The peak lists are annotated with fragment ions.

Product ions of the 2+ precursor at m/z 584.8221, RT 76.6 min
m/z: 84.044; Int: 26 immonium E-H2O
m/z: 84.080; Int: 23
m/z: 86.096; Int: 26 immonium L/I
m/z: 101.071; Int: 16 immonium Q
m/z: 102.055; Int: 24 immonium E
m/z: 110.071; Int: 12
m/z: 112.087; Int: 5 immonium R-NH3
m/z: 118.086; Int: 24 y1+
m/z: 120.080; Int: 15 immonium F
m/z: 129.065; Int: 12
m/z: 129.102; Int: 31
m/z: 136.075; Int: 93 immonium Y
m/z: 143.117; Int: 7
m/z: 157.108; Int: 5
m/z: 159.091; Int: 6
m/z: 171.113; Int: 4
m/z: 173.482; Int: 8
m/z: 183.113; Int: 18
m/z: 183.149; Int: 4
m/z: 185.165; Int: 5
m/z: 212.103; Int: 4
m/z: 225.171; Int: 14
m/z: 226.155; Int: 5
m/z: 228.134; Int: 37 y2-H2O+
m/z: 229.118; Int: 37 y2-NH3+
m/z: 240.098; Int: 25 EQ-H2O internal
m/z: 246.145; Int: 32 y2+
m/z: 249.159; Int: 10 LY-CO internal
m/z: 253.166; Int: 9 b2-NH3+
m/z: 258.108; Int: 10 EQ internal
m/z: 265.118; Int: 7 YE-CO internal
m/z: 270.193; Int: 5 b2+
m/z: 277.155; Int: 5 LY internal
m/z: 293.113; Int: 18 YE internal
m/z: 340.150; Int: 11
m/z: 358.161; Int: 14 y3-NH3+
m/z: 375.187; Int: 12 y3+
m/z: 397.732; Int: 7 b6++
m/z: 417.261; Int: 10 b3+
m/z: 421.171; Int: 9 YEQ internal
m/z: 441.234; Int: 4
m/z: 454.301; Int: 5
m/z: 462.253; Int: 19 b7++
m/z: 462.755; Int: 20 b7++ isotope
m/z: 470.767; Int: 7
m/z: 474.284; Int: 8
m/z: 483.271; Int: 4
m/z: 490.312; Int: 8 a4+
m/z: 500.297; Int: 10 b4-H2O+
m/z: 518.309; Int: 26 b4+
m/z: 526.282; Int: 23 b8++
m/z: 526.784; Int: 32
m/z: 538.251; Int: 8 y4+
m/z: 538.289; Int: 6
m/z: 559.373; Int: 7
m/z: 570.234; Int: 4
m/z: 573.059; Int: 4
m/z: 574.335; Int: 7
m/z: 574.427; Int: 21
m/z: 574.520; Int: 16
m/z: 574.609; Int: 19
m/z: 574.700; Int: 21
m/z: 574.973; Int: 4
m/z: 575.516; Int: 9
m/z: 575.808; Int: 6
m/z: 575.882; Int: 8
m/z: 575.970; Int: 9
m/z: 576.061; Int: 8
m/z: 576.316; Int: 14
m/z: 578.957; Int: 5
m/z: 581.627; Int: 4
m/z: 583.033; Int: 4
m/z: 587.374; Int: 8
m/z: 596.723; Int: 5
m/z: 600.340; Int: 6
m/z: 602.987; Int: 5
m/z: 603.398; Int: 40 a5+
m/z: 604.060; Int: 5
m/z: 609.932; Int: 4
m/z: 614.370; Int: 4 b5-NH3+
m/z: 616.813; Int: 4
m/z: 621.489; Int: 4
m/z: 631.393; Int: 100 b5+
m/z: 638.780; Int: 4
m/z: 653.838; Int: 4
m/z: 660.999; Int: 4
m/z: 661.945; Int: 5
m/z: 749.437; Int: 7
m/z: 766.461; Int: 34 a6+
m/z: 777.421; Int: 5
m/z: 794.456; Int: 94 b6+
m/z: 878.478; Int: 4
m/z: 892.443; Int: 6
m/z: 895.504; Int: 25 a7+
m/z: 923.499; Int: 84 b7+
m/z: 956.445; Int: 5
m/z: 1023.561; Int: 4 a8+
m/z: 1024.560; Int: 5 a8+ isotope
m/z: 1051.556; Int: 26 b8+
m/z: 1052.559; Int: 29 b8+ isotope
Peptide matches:
- RLFTLYEQV (99%)
Mods: none | Mass error: +0.7 ppm | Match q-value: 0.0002 | From protein: Telomerase protein component 1 (TEP1, Q99973) | Protein positions: 1373-1381 | Taxon: Homo sapiens | Residues the ladder does not order: R1-L2

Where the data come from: The sample comes from Homo sapiens. Sample conditions: run type: fraction series; strain: SK-N-MC expressing HLA-A*02:01; material: cells; health: Ewing sarcoma; treatment: interferon gamma; dose: 100 IU/mL; time: 24 h; extract: HLA class I peptides (bb7.2 immunoprecipitation); fraction: 6. No digest: the peptides were measured without adding a protease. MS/MS on Orbitrap Fusion, fragmentation by HCD.